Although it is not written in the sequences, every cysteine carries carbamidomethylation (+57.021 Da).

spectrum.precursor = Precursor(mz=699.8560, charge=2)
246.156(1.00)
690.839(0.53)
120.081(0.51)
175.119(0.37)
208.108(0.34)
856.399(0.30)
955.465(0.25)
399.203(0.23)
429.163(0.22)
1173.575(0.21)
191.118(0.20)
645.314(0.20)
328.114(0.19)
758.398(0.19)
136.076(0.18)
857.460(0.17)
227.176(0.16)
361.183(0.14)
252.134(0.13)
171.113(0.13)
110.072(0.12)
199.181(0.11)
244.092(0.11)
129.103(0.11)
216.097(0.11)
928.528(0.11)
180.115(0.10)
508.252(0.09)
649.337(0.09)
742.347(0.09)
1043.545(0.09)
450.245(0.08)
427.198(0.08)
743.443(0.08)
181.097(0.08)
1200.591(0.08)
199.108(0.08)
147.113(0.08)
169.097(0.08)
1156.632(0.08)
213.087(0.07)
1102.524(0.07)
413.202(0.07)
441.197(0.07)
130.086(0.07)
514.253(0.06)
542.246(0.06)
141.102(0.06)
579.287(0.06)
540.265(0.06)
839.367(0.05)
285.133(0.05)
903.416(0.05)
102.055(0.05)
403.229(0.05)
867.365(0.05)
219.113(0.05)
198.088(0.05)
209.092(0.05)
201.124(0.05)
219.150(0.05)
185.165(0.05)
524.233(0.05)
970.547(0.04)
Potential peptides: {"TPDDIVLHFN[Deamidated]AR": "99%"}
Chemical formula: C62H95N17O20; Precursor mass error: +2.5 ppm; Bonds covered: 10 of 11; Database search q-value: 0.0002; Stretches of unproven order: none
Annotated peaks: 175.119 -> y1 +R; 246.156 -> y2 +A; 361.183 -> y3 +N[Deamidated]; 508.252 -> y4 +F; 645.314 -> y5 +H; 758.398 -> y6 +L; 857.460 -> y7 +V; 970.547 -> y8 +I; 1200.591 -> y10 +DD; 649.337 -> y11^2 +P; 199.108 -> b2 +TP; 429.163 -> b4 +DD; 542.246 -> b5 +I; 181.097 -> b2-18; 524.233 -> b5-18; 171.113 -> a2; 514.253 -> a5; 213.087 -> int. PD; 285.133 -> int. HF; 328.114 -> int. PDD; 441.197 -> int. PDDI; 540.265 -> int. PDDIV; 110.072 -> immonium H; 120.081 -> immonium F

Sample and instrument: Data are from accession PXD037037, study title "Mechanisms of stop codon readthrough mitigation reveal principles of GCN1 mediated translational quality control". Species in the dataset: Caenorhabditis elegans and Homo sapiens. Proteolysis was carried out with trypsin. Spectra were recorded on Q Exactive HF using HCD fragmentation.